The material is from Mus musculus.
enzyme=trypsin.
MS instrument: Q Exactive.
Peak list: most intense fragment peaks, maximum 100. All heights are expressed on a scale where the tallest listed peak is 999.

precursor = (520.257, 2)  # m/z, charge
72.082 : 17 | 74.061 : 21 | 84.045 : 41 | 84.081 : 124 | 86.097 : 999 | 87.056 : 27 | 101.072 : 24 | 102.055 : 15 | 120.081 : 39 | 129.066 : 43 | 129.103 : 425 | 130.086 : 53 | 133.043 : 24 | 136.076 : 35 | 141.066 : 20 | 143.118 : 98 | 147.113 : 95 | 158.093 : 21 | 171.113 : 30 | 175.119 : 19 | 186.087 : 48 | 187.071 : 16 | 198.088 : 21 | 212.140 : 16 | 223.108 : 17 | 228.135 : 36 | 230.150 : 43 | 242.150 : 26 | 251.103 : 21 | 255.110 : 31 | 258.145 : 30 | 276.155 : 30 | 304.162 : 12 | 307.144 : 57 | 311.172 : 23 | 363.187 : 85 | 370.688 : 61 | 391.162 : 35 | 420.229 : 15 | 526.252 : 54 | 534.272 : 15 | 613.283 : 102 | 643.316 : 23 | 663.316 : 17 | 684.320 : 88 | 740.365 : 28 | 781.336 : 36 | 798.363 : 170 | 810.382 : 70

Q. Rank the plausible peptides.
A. {"AGINASYSEK": "very strong"}

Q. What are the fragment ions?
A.
mz,ion
84.045,E-H2O immonium
84.081,K-NH3 immonium
86.097,L/I immonium
87.056,N immonium
101.072,a2
102.055,E immonium
129.066,b2
129.103,y1-H2O
130.086,y1-NH3
136.076,Y immonium
143.118,int. GI-CO
147.113,y1
158.093,int. NA-CO
171.113,int. GI
186.087,int. NA
223.108,int. SY-CO
228.135,int. IN
242.150,b3
251.103,int. SY
258.145,y2-H2O
276.155,y2
307.144,y5^2
363.187,y3
526.252,y4
613.283,y5
684.320,y6
781.336,y7-NH3
798.363,y7

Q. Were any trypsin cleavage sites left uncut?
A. No, none.

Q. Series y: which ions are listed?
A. y1, y2, y3, y4, y5, y6 and y7.

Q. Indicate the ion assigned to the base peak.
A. What appears at m/z 86.097 is L/I immonium, namely the immonium ion of leucine or isoleucine.